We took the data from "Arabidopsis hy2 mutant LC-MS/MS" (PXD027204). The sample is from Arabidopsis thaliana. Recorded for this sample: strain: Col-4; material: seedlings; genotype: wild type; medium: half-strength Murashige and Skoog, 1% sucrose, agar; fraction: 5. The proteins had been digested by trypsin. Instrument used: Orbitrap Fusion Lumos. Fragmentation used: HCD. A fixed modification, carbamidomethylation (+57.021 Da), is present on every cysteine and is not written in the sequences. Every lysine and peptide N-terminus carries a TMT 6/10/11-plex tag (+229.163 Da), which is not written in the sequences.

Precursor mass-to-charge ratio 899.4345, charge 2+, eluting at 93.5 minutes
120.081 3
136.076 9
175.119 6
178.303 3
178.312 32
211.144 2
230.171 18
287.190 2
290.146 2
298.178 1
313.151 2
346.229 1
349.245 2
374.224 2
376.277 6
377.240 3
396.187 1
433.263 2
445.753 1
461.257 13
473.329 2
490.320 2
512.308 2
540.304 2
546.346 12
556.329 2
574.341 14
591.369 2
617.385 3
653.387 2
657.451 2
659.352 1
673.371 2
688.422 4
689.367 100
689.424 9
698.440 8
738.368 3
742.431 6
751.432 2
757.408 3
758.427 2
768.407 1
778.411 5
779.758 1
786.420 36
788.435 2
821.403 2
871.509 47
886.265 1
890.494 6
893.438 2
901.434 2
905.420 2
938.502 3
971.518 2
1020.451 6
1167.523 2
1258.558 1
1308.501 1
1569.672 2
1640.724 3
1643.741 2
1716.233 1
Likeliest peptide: FYYSDDFLVEDR (90%)
Molecular formula: C81[13C]4H117N16[15N]O26; Error: +4.7 ppm; Cleavages seen: 7 of 11; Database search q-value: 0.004; Order not fixed by the main ion series: Y3-D5, L8-E10
Ions assigned:
- 175.119: y1
- 290.146: y2
- 778.411: y6
- 893.438: y7
- 1258.558: y10
- 377.240: b1
- 540.304: b2
- 905.420: b5
- 1020.451: b6
- 1167.523: b7
- 349.245: a1
- 512.308: a2
- 120.081: imm(F)
- 136.076: imm(Y)
- 230.171: whole tag